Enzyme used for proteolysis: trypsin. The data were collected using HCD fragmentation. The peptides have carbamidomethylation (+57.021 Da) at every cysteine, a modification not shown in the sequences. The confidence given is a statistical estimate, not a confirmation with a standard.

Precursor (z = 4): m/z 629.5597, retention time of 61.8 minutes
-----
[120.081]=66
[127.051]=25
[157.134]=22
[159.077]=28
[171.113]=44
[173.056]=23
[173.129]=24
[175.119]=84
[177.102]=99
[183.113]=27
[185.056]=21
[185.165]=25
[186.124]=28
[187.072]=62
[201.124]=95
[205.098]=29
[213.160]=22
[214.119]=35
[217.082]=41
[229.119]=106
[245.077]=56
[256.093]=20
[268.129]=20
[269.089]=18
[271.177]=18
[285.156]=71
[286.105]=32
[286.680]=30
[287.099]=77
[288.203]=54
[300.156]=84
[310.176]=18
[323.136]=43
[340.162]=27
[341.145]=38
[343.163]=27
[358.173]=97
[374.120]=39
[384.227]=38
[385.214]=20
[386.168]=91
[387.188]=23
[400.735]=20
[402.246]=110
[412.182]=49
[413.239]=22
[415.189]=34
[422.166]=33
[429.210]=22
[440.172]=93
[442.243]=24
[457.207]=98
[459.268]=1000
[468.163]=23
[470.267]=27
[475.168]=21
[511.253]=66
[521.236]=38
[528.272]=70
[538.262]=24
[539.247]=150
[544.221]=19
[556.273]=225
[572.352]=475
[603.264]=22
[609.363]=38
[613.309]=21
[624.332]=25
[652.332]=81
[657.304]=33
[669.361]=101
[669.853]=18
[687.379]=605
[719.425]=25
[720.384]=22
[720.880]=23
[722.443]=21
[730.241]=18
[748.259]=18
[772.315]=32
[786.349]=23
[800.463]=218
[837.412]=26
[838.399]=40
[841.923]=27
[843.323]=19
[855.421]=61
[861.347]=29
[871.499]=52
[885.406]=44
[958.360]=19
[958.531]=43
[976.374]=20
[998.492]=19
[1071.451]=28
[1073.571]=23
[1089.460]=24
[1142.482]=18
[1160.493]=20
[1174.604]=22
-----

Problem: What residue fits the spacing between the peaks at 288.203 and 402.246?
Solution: The interval measures 114.043 and matches asparagine (N), residue mass 114.043.

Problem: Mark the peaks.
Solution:
- int. SA, 159.077
- int. VA, 171.113
- b(2), 173.056
- y(1), 175.119
- int. VI-28, 185.165
- int. NV-28, 186.124
- int. GE, 187.072
- int. ID-28, 201.124
- int. VI, 213.160
- int. NV, 214.119
- int. TD, 217.082
- int. ID, 229.119
- int. DE, 245.077
- b(3)-18, 269.089
- y(2)-17, 271.177
- int. NVA, 285.156
- y(5)^2, 286.680
- b(3), 287.099
- y(2), 288.203
- int. IGE, 300.156
- a(4), 358.173
- int. DEE, 374.120
- int. NVAV, 384.227
- b(4), 386.168
- int. DSAL, 387.188
- y(7)^2, 400.735
- y(3), 402.246
- int. IGEI, 413.239
- a(5), 429.210
- y(4)-17, 442.243
- b(5), 457.207
- y(4), 459.268
- int. DEET, 475.168
- b(6)-18, 538.262
- b(6)-17, 539.247
- b(6), 556.273
- y(5), 572.352
- y(12)^2, 652.332
- b(7), 669.361
- y(6), 687.379
- y(7), 800.463
- b(9)-18, 837.412
- b(9)-17, 838.399
- b(9), 855.421
- y(8), 871.499
- y(9), 958.531
- y(11), 1174.604

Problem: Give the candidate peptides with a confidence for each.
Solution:
  GDNVAVIGEIDEETDSALDLGNIR (99%)

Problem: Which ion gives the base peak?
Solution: The peak at m/z 459.268 is the ion y(4), which here means the last 4 residues (GNIR), charge 1+.

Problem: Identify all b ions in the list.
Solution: b2, b3, b4, b5, b6, b7 and b9.

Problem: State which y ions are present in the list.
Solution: y1, y2, y3, y4, y5, y6, y7, y8, y9, y11 and y12.